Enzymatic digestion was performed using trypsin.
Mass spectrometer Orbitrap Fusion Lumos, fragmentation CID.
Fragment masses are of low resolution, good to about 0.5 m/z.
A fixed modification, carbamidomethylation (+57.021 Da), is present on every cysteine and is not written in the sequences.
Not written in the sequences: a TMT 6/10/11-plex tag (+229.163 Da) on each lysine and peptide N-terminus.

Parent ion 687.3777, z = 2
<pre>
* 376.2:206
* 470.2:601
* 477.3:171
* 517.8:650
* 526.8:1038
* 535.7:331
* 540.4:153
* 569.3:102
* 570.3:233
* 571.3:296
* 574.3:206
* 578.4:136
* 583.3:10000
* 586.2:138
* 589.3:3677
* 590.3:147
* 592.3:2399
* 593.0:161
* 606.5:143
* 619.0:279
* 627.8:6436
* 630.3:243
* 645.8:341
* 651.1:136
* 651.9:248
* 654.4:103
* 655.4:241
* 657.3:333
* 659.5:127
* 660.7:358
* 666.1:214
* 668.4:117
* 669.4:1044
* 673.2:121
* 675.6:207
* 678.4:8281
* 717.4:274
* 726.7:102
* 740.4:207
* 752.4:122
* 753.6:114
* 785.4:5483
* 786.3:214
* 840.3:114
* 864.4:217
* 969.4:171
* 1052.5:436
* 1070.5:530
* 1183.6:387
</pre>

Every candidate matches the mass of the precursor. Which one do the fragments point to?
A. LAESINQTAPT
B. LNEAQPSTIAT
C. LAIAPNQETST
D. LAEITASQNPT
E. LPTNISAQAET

Chosen: B (LNEAQPSTIAT).

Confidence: 0.99
Ion assignments: 571.3 [y6-H2O+] | 589.3 [y6+] | 590.3 [y6+ isotope] | 657.3 [b4+] | 678.4 [prec-H2O++] | 717.4 [y7+] | 785.4 [b5+] | 786.3 [b5+ isotope] | 864.4 [b6-H2O+] | 1052.5 [b8-H2O+] | 1070.5 [b8+] | 1183.6 [b9+]